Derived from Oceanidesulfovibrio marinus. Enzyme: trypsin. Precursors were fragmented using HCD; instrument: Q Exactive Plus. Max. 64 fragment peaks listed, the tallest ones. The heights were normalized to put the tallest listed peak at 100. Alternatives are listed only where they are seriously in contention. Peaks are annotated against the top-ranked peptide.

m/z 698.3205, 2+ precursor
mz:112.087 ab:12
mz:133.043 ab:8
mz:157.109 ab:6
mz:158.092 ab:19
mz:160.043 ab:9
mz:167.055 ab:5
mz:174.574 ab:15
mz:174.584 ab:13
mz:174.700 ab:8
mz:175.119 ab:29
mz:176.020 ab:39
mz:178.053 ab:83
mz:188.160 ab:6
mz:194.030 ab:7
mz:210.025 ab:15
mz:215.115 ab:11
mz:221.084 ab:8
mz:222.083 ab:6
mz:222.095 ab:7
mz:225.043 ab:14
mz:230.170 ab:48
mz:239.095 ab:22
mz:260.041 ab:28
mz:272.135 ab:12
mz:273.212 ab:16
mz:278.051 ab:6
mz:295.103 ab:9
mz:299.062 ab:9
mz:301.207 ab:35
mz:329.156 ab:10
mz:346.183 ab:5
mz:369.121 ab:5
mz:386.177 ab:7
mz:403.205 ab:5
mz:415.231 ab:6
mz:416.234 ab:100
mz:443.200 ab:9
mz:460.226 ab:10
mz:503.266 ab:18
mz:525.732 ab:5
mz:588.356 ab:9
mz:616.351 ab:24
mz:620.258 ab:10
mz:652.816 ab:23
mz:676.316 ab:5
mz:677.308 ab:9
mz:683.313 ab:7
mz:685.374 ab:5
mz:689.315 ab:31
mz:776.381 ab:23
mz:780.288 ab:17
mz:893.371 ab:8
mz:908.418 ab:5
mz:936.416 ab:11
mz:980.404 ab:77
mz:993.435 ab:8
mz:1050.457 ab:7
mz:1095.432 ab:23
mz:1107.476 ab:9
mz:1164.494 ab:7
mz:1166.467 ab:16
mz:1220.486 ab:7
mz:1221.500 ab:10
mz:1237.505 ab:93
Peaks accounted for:
  175.119 y1 +R
  346.183 y4 +GGG
  403.205 y5 +G
  460.226 y6 +G
  620.258 y7 +C[Carbamidomethyl]
  780.288 y8 +C[Carbamidomethyl]
  893.371 y9 +L
  980.404 y10 +S
  1095.432 y11 +D
  301.207 b1 +[TMT6plex]-A
  416.234 b2 +D
  503.266 b3 +S
  616.351 b4 +L
  776.381 b5 +C[Carbamidomethyl]
  936.416 b6 +C[Carbamidomethyl]
  993.435 b7 +G
  1050.457 b8 +G
  1107.476 b9 +G
  1164.494 b10 +G
  157.109 y1-H2O
  158.092 y1-NH3
  215.115 y2-NH3
  272.135 y3-NH3
  329.156 y4-NH3
  386.177 y5-NH3
  443.200 y6-NH3
  273.212 a1
  588.356 a4
  908.418 a6
  689.315 precursor-H2O 2+
  112.087 imm(R-NH3)
  133.043 imm(C(cam))
  230.170 cleaved tag
Proposed peptide: [TMT6plex]-ADSLC[Carbamidomethyl]C[Carbamidomethyl]GGGGGR - 0.99
PTMs: a TMT 6/10/11-plex tag on the N-terminus, carbamidomethylation on C5 and carbamidomethylation on C6
Molecular formula: C50[13C]4H91N18[15N]O20S2
Monoisotopic mass: 1394.6234 Da
Precursor mass error: +2.2 ppm
Explained intensity: 56%
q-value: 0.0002
Precursor neutral mass: 1394.626 Da
Order not shown by the fragments: none